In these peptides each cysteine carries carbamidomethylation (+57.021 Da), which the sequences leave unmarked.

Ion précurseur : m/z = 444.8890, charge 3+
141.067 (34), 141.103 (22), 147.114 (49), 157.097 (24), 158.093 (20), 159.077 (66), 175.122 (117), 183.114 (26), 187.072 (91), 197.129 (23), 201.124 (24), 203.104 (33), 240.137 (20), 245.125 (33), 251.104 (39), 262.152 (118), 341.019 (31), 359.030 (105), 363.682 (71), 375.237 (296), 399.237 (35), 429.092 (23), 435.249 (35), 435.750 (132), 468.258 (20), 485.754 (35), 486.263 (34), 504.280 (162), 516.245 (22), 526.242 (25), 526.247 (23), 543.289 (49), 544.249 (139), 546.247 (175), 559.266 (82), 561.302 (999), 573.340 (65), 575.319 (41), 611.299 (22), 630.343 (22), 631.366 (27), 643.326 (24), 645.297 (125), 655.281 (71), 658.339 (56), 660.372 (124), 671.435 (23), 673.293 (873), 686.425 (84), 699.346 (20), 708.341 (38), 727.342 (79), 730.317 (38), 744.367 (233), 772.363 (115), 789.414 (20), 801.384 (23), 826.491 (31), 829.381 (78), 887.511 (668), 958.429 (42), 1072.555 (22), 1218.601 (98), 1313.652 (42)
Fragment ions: 561.302 = y(5) | 673.293 = b(7) | 375.237 = y(3) | 744.367 = a(8) | 504.280 = y(4) | 544.249 = b(6) | 645.297 = a(7) | 660.372 = y(6) | 262.152 = y(2) | 175.122 = y(1) | 772.363 = b(8) | 187.072 = int(GE) | 829.381 = b(9) | 655.281 = b(7)-H2O | 159.077 = int(GE-CO) | 543.289 = y(5)-H2O | 958.429 = b(10) | 245.125 = y(2)-NH3 | 183.114 = int(LS-H2O) | 526.242 = b(6)-H2O | 157.097 = int(VG) | 201.124 = int(LS) | 801.384 = a(9) | 158.093 = y(1)-NH3 | 789.414 = y(7)
Peptide matches:
1) GGSRGEEVGELSR: 99%
Formula: C52H89N19O22
Mass error: +1.7 ppm
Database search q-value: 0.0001
Source protein: 2',3'-cyclic-nucleotide 3'-phosphodiesterase (CNP, P09543)
Position in protein: 357-369
Measured neutral mass: 1331.645 Da
Order taken from the database: G1-E6

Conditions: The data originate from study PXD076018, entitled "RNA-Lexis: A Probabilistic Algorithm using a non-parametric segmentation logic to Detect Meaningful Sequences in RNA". Origin (species): Homo sapiens. Digestion enzyme: trypsin. The mass spectrometer used for acquisition was Orbitrap Exploris 480. Fragment m/z values are singly charged equivalents where a charge could be assigned, and as recorded otherwise.